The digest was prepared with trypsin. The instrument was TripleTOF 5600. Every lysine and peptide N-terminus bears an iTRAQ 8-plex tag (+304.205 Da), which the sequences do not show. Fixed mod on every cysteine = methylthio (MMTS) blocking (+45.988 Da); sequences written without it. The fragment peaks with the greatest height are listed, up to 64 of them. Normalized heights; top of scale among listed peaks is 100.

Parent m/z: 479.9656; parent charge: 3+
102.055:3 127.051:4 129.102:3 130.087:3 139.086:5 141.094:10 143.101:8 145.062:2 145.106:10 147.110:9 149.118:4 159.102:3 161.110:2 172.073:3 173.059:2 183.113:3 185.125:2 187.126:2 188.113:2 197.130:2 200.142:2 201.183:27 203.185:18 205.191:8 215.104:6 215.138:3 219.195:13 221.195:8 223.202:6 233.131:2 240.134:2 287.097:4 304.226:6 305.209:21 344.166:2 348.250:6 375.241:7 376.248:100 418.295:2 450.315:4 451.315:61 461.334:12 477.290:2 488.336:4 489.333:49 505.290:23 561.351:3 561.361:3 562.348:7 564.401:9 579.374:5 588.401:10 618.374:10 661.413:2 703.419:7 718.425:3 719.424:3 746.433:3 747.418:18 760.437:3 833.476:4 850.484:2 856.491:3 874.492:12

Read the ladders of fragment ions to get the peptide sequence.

With m/z 479.9656 and charge 3+, the precursor has a neutral mass of 1436.875 Da.

y ions, from the C-terminus, starting at water plus a proton (19.018):
y1 451.315: +432.297 = K(+304.21)
y2 564.401: +113.086 = L/I
y 850.484: +286.083 = an unresolved gap
MH+ minus the last y ion: 587.40 = an unresolved gap

b ladder (N-terminus first), start = proton (1.007):
b1 376.248: +375.241 = A with the terminal +304.21
b2 489.333: +113.085 = L/I
b3 588.401: +99.068 = V
b4 703.419: +115.018 = D
b5 760.437: +57.018 = G
b6 874.492: +114.055 = N
What remains between the final b ion and the whole peptide (MH+, less water)? 545.38 = a gap (could be K(+304.21) + L/I, in either order)

The matched peptide reads AIVDGNLK and has a calculated mass of 1436.881 Da. Note that the steps do not separate L from I.

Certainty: 0.99
Ions assigned: 451.315 -> y1, 564.401 -> y2, 850.484 -> y5, 376.248 -> b1, 489.333 -> b2, 588.401 -> b3, 703.419 -> b4, 760.437 -> b5, 874.492 -> b6, 661.413 -> y3-NH3, 718.425 -> y4-NH3, 833.476 -> y5-NH3, 856.491 -> b6-H2O, 348.250 -> a1, 461.334 -> a2, 287.097 -> internal DGN, 305.209 -> intact tag